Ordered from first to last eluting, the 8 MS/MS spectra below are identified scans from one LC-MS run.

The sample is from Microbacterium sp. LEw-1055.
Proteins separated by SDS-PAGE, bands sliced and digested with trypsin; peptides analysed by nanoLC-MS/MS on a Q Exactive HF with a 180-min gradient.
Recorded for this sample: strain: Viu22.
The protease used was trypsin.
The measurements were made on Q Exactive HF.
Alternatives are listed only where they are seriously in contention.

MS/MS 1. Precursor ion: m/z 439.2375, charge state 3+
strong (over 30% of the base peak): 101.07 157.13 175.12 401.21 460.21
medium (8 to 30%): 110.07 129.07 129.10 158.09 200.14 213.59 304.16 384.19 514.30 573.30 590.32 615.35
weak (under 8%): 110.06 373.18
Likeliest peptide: SRTDLQTLPER
Probability: 99%
Labelled peaks: 175.12 (y1) | 304.16 (y2) | 401.21 (y3) | 514.30 (y4) | 615.35 (y5) | 460.21 (b4) | 573.30 (b5) | 158.09 (y1-NH3) | 384.19 (y3-NH3) | 373.18 (internal-RTD) | 101.07 (imm(Q))

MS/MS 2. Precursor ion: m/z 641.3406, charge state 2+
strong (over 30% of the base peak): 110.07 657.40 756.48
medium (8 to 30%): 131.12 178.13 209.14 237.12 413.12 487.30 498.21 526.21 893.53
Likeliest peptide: LC(cam)DHVAVIAAGR
Probability: 90%
Labelled peaks: 487.30 (y5) | 657.40 (y7) | 756.48 (y8) | 893.53 (y9) | 526.21 (b4) | 498.21 (a4) | 413.12 (internal-C(cam)DH) | 110.07 (imm(H))

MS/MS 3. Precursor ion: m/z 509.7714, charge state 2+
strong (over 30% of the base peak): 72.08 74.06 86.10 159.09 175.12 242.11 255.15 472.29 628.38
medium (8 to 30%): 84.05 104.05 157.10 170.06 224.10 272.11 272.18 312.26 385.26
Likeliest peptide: ASTMGVSPLR
Probability: 90%
Labelled peaks: 175.12 (y1) | 385.26 (y3) | 472.29 (y4) | 628.38 (y6) | 242.11 (b3-H2O) | 157.10 (internal-GV) | 72.08 (imm(V)) | 74.06 (imm(T)) | 86.10 (imm(L/I)) | 104.05 (imm(M))

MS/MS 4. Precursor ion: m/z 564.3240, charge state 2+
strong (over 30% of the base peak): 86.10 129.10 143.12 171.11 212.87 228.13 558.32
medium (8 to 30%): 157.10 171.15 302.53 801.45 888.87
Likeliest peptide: AVGVGSVPGTGVK
Probability: 90%
Labelled peaks: 558.32 (y6) | 801.45 (y9) | 171.11 (b2) | 228.13 (b3) | 129.10 (y1-H2O) | 143.12 (a2) | 157.10 (internal-VG)

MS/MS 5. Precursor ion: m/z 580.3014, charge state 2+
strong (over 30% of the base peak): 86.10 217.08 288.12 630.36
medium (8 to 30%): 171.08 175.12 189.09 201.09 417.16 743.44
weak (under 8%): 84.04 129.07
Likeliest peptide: TDAELPTGLSR
Probability: 99%
Labelled peaks: 175.12 (y1) | 630.36 (y6) | 743.44 (y7) | 217.08 (b2) | 288.12 (b3) | 417.16 (b4) | 189.09 (a2) | 201.09 (internal-AE) | 84.04 (imm(E-H2O)) | 86.10 (imm(L/I))

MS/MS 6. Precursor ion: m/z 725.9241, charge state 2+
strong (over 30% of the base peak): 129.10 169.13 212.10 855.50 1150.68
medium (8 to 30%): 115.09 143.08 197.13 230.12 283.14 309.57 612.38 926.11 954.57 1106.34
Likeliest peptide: AASAPVVGVSPIIGGR
Probability: 90%
Labelled peaks: 612.38 (y6) | 855.50 (y9) | 954.57 (y10) | 1150.68 (y12) | 143.08 (b2) | 230.12 (b3) | 212.10 (b3-H2O) | 283.14 (b4-H2O) | 115.09 (a2) | 169.13 (internal-PV-CO) | 197.13 (internal-PV)

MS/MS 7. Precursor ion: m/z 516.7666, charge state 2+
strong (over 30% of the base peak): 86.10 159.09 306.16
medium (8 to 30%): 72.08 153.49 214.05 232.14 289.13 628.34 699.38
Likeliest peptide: WFAPLADGR
Probability: 90%
Labelled peaks: 232.14 (y2) | 628.34 (y6) | 699.38 (y7) | 306.16 (a2) | 86.10 (imm(L/I)) | 159.09 (imm(W))

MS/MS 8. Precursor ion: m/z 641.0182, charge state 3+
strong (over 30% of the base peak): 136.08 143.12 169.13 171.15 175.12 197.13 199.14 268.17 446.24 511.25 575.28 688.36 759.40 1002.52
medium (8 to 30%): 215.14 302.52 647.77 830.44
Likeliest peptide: VVPVADQPLATAAIEEAAR
Probability: 90%
Labelled peaks: 175.12 (y1) | 446.24 (y4) | 575.28 (y5) | 688.36 (y6) | 759.40 (y7) | 830.44 (y8) | 1002.52 (y10) | 199.14 (b2) | 171.15 (a2) | 169.13 (internal-VP-CO) | 197.13 (internal-VP) | 268.17 (internal-PVA) | 511.25 (internal-PVADQ)